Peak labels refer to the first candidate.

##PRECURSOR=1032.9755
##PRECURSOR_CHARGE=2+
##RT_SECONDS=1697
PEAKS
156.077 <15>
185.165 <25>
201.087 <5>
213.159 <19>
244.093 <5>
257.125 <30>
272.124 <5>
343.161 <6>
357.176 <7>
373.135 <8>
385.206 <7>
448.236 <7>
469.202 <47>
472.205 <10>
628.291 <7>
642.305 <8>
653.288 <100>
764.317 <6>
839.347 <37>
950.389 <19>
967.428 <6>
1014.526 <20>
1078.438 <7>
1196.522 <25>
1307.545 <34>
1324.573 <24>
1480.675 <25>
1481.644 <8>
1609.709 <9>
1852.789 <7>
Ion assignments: [(156.077, "y1 +H"), (257.125, "y2 +T"), (469.202, "y4 +PD"), (653.288, "y6 +PS"), (839.347, "y8 +GE"), (967.428, "y9 +Q"), (1196.522, "y11 +TQ"), (1324.573, "y12 +Q"), (1480.675, "y14 +GV"), (1609.709, "y15 +E"), (1852.789, "y18 +GDA"), (213.159, "b2 +IV"), (385.206, "b4 +GD"), (642.305, "b7 +AEG"), (764.317, "y7-H2O"), (950.389, "y9-NH3"), (1078.438, "y10-NH3"), (1307.545, "y12-NH3"), (185.165, "a2"), (201.087, "internal-AE"), (244.093, "internal-GDA"), (272.124, "internal-VGD"), (343.161, "internal-VGDA"), (357.176, "internal-AEGV"), (373.135, "internal-GDAE")]
Rank 1: IVGDAEGVQTQQGEPSPDTH [firm]
Formula: C85H133N25O35
Monoisotopic mass: 2063.9396 Da
Matched intensity: 90%
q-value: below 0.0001
Measured neutral mass: 2063.936 Da

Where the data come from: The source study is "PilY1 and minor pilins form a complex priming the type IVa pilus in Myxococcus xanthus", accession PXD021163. Organism(s): Myxococcus xanthus DK 1622. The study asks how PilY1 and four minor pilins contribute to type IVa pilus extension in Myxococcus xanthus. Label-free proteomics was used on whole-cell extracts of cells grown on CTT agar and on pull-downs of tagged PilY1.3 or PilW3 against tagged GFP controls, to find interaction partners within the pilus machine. Conditions of this sample: strain: DK1622 derivative. The protein sample was treated with trypsin for digestion. Mass spectrometer: Q Exactive.